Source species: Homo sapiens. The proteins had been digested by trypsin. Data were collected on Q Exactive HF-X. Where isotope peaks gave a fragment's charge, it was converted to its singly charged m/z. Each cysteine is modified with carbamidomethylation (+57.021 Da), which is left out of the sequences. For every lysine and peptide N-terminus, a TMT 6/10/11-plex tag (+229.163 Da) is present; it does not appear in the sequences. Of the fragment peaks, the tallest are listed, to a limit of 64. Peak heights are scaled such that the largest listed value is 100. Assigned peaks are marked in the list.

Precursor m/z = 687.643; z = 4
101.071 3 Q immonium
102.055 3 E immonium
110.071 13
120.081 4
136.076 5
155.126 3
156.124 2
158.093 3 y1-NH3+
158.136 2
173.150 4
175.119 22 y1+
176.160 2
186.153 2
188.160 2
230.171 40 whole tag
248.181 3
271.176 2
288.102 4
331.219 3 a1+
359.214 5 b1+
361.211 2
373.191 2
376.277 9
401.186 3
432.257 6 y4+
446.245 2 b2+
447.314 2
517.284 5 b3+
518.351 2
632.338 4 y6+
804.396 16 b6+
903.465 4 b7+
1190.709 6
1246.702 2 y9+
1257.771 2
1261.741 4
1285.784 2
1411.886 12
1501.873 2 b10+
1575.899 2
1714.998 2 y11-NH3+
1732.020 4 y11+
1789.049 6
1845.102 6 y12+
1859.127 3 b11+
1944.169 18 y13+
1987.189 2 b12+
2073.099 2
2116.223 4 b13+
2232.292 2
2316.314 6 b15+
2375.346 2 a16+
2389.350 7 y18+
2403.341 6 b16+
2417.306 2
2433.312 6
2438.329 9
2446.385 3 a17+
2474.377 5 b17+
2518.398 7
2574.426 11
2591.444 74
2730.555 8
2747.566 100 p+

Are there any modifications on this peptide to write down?
No, nothing to report.

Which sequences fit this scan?
* ESAATDVLQKKQEAESAVR, 99%

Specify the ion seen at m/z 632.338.
mz=632.338; ion=y6+; description=the last 6 residues (AESAVR), charge 1+

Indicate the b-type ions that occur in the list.
b1, b2, b3, b6, b7, b10, b11, b12, b13, b15, b16 and b17.